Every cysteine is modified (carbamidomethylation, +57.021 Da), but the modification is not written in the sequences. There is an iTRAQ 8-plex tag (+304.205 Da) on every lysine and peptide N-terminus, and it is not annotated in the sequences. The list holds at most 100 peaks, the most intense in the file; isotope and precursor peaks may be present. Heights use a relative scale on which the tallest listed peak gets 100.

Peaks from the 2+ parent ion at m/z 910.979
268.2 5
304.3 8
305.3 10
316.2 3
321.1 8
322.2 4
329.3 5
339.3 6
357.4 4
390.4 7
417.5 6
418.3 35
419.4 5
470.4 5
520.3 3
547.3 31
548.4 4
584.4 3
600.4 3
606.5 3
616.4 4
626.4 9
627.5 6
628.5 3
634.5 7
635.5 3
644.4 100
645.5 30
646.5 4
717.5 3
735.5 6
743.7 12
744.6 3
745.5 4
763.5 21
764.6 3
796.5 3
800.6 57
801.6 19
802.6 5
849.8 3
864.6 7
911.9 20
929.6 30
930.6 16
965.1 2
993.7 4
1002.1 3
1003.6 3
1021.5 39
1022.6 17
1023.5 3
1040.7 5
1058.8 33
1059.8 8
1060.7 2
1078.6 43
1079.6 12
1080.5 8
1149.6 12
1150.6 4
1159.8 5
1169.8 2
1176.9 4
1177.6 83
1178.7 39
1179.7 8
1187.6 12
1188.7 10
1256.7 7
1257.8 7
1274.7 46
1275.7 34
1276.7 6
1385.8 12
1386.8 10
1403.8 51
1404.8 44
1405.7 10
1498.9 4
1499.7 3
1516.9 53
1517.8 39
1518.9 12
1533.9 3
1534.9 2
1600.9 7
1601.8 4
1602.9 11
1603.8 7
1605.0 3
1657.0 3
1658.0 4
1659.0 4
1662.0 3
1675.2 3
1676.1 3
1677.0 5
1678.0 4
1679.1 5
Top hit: LESEEEGVPSTAIR
How sure: near certain
Next best: none close
Modified residues: only the fixed ones
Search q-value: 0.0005
Order not shown by the fragments: P9-A12, I13-R14
Assignments:
390.4 → a1
418.3 → b1
419.4 → b1 iso1
547.3 → y5 or b2
606.5 → a3
616.4 → b3-18
626.4 → y6-18
634.5 → b3
635.5 → b3 iso1
644.4 → y6
645.5 → y6 iso1
735.5 → a4
743.7 → y7
744.6 → y7 iso1
745.5 → b4-18
763.5 → b4
764.6 → b4 iso1
800.6 → y8
801.6 → y8 iso1
864.6 → a5
929.6 → y9
930.6 → y9 iso1
1003.6 → b6-18
1021.5 → b6
1022.6 → b6 iso1
1058.8 → y10
1059.8 → y10 iso1
1078.6 → b7
1079.6 → b7 iso1
1149.6 → a8
1177.6 → b8
1178.7 → b8 iso1
1187.6 → y11
1188.7 → y11 iso1
1274.7 → y12
1275.7 → y12 iso1
1403.8 → y13
1404.8 → y13 iso1
1533.9 → b12
1534.9 → b12 iso1

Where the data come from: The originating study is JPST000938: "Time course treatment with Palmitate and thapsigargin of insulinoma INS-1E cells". Origin (species): Rattus rattus. Sample details: material: INS-1E insulinoma cells; strain: INS-1E. Enzymatic digestion was performed using trypsin. The instrument in this experiment was LTQ Orbitrap Velos; ions were fragmented by CID. The fragment scans are low resolution (about ±0.5 m/z).